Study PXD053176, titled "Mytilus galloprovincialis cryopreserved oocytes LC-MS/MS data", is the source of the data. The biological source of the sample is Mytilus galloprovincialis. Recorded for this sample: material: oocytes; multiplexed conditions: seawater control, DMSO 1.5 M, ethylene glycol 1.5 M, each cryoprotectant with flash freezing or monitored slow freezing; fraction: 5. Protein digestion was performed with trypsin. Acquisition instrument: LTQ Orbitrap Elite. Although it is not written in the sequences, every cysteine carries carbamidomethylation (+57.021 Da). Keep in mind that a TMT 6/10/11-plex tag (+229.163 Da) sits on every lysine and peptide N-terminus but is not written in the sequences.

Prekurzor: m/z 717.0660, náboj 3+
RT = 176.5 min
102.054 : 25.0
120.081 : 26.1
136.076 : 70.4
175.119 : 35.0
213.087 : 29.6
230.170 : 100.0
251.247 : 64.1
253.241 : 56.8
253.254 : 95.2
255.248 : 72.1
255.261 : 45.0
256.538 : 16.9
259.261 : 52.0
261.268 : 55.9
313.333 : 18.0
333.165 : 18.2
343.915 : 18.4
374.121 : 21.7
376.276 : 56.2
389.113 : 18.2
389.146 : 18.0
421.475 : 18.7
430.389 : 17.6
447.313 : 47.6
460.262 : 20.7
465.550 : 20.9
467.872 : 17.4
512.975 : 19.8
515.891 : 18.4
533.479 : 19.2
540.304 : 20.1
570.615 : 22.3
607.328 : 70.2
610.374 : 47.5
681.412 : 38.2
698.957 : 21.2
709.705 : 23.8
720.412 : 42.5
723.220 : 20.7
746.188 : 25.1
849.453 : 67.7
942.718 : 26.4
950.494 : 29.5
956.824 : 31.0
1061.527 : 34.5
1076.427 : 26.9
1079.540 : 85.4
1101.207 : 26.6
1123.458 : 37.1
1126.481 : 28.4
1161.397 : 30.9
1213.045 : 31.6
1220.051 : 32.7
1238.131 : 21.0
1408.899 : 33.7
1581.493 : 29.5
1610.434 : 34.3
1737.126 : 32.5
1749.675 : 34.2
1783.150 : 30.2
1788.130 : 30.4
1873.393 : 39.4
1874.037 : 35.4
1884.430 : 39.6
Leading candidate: ETFIETELIYAYAK
Probability: 0.99
Mods: only the fixed ones
Elemental formula: C96[13C]8H159N17[15N]2O29
Precursor error: +0.1 ppm
Matched intensity: 33%
Backbone bonds with an ion: 10 of 13
Protein: Clathrin heavy chain (MGAL_10B026917, A0A8B6GYC9)
Protein positions: 1172-1185
Observed mass: 2148.176 Da
Residues the ladder does not order: E1-T2, L8-Y10
Labelled peaks: cleaved tag = 230.170 | b7 = 1079.540 | imm. Y = 136.076 | b3 = 607.328 | b5 = 849.453 | y1 = 376.276 | y2 = 447.313 | y3 = 610.374 | b4 = 720.412 | y4 = 681.412 | b7-H2O = 1061.527 | b6 = 950.494 | imm. F = 120.081 | imm. E = 102.054 | b2 = 460.262